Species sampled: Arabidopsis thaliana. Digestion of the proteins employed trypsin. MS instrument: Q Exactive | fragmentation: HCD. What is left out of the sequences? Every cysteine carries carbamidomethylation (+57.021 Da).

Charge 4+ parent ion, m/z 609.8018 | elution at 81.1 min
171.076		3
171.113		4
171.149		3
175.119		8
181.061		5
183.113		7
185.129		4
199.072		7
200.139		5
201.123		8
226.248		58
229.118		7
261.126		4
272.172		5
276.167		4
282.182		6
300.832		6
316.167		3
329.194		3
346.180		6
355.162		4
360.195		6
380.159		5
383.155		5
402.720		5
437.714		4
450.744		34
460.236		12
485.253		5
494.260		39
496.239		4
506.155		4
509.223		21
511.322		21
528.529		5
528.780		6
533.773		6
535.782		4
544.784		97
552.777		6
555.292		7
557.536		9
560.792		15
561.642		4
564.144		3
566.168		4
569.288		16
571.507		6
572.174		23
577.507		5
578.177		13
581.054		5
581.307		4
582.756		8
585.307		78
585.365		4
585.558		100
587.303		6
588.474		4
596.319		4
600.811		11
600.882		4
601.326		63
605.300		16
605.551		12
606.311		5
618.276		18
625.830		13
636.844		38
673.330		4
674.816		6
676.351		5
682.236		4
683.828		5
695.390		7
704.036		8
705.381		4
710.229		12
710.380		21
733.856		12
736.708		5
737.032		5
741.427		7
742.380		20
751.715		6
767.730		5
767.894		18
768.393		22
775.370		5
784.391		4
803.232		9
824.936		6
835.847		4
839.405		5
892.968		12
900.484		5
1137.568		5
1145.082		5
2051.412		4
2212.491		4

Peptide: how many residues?
Peptide length = 22 residues.

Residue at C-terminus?
Arginine, R.

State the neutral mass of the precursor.
In daltons, 2435.178, from (m/z − 1.00728) × 4.

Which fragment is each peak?
parent-H3PO4++++ M+1 (585.558) | y11++ (544.784) | parent-H3PO4++++ (585.307) | y12++ (601.326) | y10++ (494.260) | y13++ (636.844) | y9++ (450.744) | b14-H3PO4++ (768.393) | b8++ (509.223) | y14++ (710.380) | y15++ (767.894) | b10++ (618.276) | parent-H2O++++ (605.300) | b10-H3PO4++ (569.288) | b11-H3PO4++ (625.830) | y17++ (892.968) | b8-H3PO4++ (460.236) | parent-NH3++++ (605.551) | a2 (201.123) | b9++ (582.756) | y1 (175.119) | b2 (229.118) | b11++ (674.816) | b9-H3PO4++ (533.773) | y9+++ (300.832) | y20++++ (552.777) | b6-H3PO4++ (346.180) | b12-H3PO4++ (676.351) | b10-H3PO4 (1137.568) | b7-H3PO4++ (402.720) | y10-H2O++ (485.253) | y9 (900.484) | y11-H2O++ (535.782) | internal-AL (185.129) | y3 (329.194)

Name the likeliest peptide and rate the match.
* LDS(ph)QKHIDFALTSPFGGGRPGR - 99%